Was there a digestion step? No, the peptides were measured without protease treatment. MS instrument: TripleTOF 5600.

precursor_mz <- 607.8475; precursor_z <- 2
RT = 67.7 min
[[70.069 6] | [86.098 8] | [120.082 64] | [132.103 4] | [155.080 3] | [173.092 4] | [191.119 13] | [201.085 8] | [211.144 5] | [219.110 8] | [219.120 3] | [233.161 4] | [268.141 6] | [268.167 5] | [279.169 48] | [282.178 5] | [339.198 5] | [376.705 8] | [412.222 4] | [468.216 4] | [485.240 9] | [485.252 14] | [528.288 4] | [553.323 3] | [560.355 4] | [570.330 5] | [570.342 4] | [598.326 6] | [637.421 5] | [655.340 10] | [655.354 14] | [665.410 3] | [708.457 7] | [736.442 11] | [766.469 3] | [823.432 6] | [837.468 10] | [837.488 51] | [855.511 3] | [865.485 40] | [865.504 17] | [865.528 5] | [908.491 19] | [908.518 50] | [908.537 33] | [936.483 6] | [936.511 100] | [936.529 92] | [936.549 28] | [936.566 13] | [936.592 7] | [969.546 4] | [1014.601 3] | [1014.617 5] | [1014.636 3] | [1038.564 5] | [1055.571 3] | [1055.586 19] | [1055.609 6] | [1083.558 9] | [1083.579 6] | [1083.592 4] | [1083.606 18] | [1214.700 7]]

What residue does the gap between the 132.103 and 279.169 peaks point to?
Gap of 147.066 observed, consistent with residue mass 147.068 for phenylalanine (F).

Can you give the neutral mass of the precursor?
The calculation (m/z − 1.00728) × 2 returns 1213.680 Da.

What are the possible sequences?
AEQRIGPLAFL
Confidence: near certain, 99%

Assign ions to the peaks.
L/I immonium 86.098
F immonium 120.082
y1 132.103
a2 173.092
b2 201.085
int(IGP) 268.167
y2 279.169
b7²⁺ 376.705
b4-NH3 468.216
b4 485.252
y5 560.355
b5 598.326
b6 655.354
b8 865.485
a9 908.537
b9 936.529
y9 1014.617
b10 1083.592

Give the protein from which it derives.
F-box DNA helicase 1 (FBH1, Q8NFZ0), residues 1003 to 1013.

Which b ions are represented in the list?
b2, b4, b5, b6, b7, b8, b9 and b10.

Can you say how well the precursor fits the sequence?
We calculate m/z 607.8482, so the error is -1.2 ppm.

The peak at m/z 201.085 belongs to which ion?
The signal at m/z 201.085 corresponds to b2, namely the first 2 residues (AE), charge 1+.